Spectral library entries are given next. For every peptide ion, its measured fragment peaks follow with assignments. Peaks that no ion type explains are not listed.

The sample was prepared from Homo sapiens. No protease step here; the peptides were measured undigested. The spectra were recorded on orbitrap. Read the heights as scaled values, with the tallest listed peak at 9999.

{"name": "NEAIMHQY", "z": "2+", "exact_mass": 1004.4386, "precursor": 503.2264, "peaks": {"136.076": [6772, "imm Y"], "182.082": [2636, "y1"], "216.099": [9999, "a2"], "226.083": [4460, "b2-H2O"], "227.067": [2495, "b2-NH3"], "244.094": [9369, "b2"], "292.130": [5214, "y2-H2O"], "293.114": [4580, "y2-NH3"], "298.105": [1472, "b3-NH3"], "310.140": [2988, "y2"], "315.131": [3979, "b3"], "382.192": [3078, "int. IMH"], "397.166": [5351, "int. MHQ"], "447.200": [9198, "y3"], "453.229": [2634, "int. AIMH"], "510.250": [1279, "int. IMHQ"], "561.214": [2727, "y4-NH3"], "578.241": [5239, "y4"], "691.323": [2368, "y5"], "745.333": [1055, "y6-NH3"], "762.361": [2754, "y6"]}}
How sure: 99%

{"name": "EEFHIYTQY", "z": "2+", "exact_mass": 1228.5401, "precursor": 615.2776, "peaks": {"120.081": [1234, "imm F"], "136.076": [9999, "imm Y"], "182.082": [4616, "y1"], "212.103": [260, "int. TQ-H2O"], "223.156": [789, "int. HI-CO"], "230.114": [635, "int. TQ"], "231.098": [834, "a2"], "241.082": [410, "b2-H2O"], "251.151": [919, "int. HI"], "257.140": [784, "int. FH-CO"], "259.093": [537, "b2"], "285.135": [1682, "int. FH"], "292.130": [1745, "y2-H2O"], "293.114": [2636, "y2-NH3"], "310.141": [258, "y2"], "394.162": [268, "y3-NH3"], "396.167": [229, "int. EFH-H2O"], "398.220": [1241, "int. FHI"], "414.178": [632, "int. EFH"], "451.707": [295, "b7-H2O 2+"], "515.225": [2236, "a4"], "525.210": [6581, "b4-H2O"], "527.263": [255, "int. EFHI"], "543.221": [5815, "b4"], "628.311": [1664, "a5"], "638.295": [3405, "b5-H2O"], "656.305": [3003, "b5"], "791.375": [315, "a6"], "801.359": [1113, "b6-H2O"], "819.369": [917, "b6"], "902.407": [1206, "b7-H2O"], "920.424": [316, "b7"]}}
How sure: 99%